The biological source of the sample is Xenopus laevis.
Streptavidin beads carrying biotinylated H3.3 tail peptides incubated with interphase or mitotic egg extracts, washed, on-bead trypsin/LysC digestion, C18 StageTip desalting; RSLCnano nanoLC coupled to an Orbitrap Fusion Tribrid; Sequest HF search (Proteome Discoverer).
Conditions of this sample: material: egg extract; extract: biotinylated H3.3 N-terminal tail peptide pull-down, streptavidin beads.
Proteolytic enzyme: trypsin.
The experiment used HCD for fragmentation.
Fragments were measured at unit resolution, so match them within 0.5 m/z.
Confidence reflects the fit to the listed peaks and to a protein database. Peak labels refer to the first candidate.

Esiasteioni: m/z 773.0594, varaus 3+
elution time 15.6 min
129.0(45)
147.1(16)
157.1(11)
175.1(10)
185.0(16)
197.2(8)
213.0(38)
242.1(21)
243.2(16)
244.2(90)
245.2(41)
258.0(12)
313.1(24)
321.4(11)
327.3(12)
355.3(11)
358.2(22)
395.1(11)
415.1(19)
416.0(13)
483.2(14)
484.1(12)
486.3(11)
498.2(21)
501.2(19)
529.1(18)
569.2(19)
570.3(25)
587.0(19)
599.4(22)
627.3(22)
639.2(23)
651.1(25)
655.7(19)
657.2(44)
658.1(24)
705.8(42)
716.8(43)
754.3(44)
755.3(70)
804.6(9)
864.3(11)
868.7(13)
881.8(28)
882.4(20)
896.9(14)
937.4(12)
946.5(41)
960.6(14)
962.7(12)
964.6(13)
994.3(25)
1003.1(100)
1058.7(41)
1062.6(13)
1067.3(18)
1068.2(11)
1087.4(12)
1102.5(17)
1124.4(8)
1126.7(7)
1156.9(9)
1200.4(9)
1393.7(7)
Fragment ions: [(129.0, "y(1)-H2O"), (147.1, "y(1)"), (157.1, "a(2) or b(3)++"), (185.0, "b(2)"), (313.1, "b(3)"), (587.0, "y(10)-H2O++"), (639.2, "y(11)++"), (881.8, "y(15)++"), (946.5, "y(16)++"), (960.6, "y(8)"), (1003.1, "y(17)++"), (1067.3, "y(18)++"), (1102.5, "y(19)++")]
Hits:
- IAQLEEQLDSETKERQNASK: 90%
Molecular formula: C95H161N29O38
Precursor error: +0.3 ppm
Bonds covered: 8 of 19
Protein match: Myosin-9 (myh9.S, A0A1L8GGP5)
Species: Xenopus laevis
Neutral mass: 2316.156 Da
Order not fixed by the main ion series: E6-D9, S10-T12, K13-S19